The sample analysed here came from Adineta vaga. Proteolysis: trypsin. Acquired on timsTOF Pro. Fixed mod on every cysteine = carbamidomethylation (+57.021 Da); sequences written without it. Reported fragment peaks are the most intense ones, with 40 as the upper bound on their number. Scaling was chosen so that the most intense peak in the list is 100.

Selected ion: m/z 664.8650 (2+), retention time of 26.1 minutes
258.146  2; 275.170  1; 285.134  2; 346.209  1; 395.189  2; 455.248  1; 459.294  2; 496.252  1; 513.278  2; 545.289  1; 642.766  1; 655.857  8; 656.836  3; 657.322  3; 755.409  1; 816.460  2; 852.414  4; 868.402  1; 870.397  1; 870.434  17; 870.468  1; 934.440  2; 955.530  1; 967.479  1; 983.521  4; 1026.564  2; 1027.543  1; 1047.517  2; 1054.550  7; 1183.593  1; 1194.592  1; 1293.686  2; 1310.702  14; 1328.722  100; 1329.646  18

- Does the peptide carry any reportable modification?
  No reportable modification.

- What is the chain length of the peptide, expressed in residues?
  Residue count: 11.

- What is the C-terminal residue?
  Lysine, K.

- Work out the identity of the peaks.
  y2 at 275.17, y3 at 346.21, y4 at 459.29, y7 at 816.46, b4 at 513.28, b6 at 755.41, b7 at 870.43, b8 at 983.52, b9 at 1054.55, y2-NH3 at 258.15, y9-H2O at 1026.56, y9-NH3 at 1027.54, b4-NH3 at 496.25, b7-H2O at 852.41, p-H2O++ at 655.86, p at 1328.72

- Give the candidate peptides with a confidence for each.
  QREVLEDIAQK [0.99]